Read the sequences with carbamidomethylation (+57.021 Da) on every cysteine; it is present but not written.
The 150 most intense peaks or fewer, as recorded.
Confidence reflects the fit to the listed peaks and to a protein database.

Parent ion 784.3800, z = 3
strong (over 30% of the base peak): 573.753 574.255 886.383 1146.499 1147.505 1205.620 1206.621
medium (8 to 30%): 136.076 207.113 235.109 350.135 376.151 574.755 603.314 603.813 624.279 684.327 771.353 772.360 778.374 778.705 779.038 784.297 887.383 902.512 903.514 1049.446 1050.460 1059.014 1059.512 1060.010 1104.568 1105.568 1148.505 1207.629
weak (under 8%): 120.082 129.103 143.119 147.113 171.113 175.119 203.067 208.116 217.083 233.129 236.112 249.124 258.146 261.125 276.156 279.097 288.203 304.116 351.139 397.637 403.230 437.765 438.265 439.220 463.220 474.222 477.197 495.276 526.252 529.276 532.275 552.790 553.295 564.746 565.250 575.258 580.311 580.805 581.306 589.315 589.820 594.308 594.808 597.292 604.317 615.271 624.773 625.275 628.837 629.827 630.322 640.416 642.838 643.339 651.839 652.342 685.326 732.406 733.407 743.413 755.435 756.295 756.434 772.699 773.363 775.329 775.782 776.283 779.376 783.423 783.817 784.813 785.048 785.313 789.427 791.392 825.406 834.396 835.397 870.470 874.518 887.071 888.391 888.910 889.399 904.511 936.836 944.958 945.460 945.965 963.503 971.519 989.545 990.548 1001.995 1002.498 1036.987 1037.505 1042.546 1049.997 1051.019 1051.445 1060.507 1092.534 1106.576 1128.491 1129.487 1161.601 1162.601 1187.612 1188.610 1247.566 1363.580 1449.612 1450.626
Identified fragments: 147.113 = y1+, 276.156 = y2+, 439.220 = y3+, 526.252 = y4+, 597.292 = y5+, 684.327 = y6+, 771.353 = y7+, 886.383 = y8+, 1049.446 = y9+, 1146.499 = y10+, 573.753 = y10++, 624.279 = y11++, 1449.612 = y13+, 732.406 = b6+, 789.427 = b7+, 902.512 = b8+, 989.545 = b9+, 495.276 = b9++, 1104.568 = b10+, 552.790 = b10++, 1205.620 = b11+, 603.314 = b11++, 651.839 = b12++, 834.396 = b15++, 129.103 = y1-H2O+, 258.146 = y2-H2O+, 1128.491 = y10-H2O+, 564.746 = y10-H2O++, 615.271 = y11-H2O++, 1187.612 = b11-H2O+, 594.308 = b11-H2O++, 642.838 = b12-H2O++, 874.518 = a8+, 778.374 = precursor-H2O+++, 778.705 = precursor-NH3+++, 143.119 = internal LG-CO, 171.113 = internal LG, 203.067 = internal SD, 217.083 = internal DT, 233.129 = internal PY-CO, 261.125 = internal PY, 279.097 = internal YD, 304.116 = internal SDT, 376.151 = internal PYD, 477.197 = internal DTPY, 120.082 = immonium F, 136.076 = immonium Y, 553.295 = b10++ M+1, 565.250 = y10-H2O++ M+1, 574.255 = y10++ M+1, 574.755 = y10++ M+2, 575.258 = y10++ M+3, 594.808 = b11-H2O++ M+1, 603.813 = b11++ M+1, 604.317 = b11++ M+2, 643.339 = b12-H2O++ M+1, 652.342 = b12++ M+1, 685.326 = y6+ M+1, 733.407 = b6+ M+1, 772.360 = y7+ M+1, 773.363 = y7+ M+2, 779.038 = precursor-NH3+++ M+1, 779.376 = precursor-NH3+++ M+2, 887.383 = y8+ M+1, 888.391 = y8+ M+2, 889.399 = y8+ M+3, 903.514 = b8+ M+1, 904.511 = b8+ M+2, 990.548 = b9+ M+1, 1105.568 = b10+ M+1, 1106.576 = b10+ M+2, 1129.487 = y10-H2O+ M+1, 1147.505 = y10+ M+1, 1148.505 = y10+ M+2, 1188.610 = b11-H2O+ M+1, 1206.621 = b11+ M+1, 1207.629 = b11+ M+2, 1450.626 = y13+ M+1
Proposed sequence: (+43.01)-KFLGDKGLSDTPYDSSASYEK
Est. probability: 0.95
Could also be: none found
Calculated monoisotopic mass: 2350.0965 Da; Precursor mass error: +9.2 ppm; Explained intensity: 73%; Cleavages seen: 15 of 20; From protein: DNA-binding protein Ikaros (IKZF1, Q13422); Position in protein: 281-301; Protein's organism: Homo sapiens

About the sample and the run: Organism of origin: Homo sapiens. The fragments were produced by HCD.